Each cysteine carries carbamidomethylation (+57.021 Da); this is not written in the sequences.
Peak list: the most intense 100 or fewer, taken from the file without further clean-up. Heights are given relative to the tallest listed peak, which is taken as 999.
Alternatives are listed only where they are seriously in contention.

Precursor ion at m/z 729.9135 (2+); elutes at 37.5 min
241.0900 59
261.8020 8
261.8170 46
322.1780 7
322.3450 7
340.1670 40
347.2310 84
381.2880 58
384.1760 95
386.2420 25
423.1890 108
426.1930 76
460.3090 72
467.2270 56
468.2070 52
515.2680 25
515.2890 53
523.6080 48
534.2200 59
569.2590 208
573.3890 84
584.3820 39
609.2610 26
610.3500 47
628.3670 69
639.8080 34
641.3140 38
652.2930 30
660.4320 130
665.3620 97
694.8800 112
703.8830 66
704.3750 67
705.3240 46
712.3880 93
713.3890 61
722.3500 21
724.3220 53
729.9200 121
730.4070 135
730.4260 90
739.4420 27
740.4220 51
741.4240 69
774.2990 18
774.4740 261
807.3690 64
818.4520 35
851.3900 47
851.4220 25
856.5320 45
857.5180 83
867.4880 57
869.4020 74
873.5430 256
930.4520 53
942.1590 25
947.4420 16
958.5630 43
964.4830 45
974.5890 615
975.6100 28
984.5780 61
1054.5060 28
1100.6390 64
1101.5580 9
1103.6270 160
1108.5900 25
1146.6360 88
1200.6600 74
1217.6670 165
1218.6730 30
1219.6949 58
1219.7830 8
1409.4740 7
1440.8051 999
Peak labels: y3 347.2310, y4 460.3090, y5 573.3890, y6 660.4320, y7 774.4740, y8 873.5430, y9 974.5890, y10 1103.6270, y11 1217.6670, y11-NH3 1200.6600, b4-H2O 467.2270, b4-NH3 468.2070, b5-NH3 569.2590, b8-NH3 869.4020, y11 M+1 1218.6730
Potential peptides:
  QLNETVNSLLSLK (confidence 0.99)
Modified residues: none
Error: +2.4 ppm
Matched intensity: 37%
Bonds covered: 9 of 12
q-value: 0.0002
Protein match: Delta 1-pyrroline-5-carboxylate synthetase (P5CS, G4XTD4)
Protein positions: 115-127
Observed mass: 1457.812 Da
Order not shown by the fragments: Q1-L2, S11-K13

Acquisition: Origin (species): Nicotiana benthamiana. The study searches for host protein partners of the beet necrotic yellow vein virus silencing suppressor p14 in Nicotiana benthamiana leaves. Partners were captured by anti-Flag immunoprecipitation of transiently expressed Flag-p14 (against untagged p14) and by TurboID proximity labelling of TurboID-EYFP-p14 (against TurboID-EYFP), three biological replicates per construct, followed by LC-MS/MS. Recorded for this sample: material: leaf; treatment: TurboID-EYFP-p14 (bait); extract: streptavidin enrichment of biotinylated proteins; dose: 200 µM biotin; time: 40 h post-infiltration plus 6 h biotin; method: timsTOF Pro 2, DDA. Digestion was done with trypsin.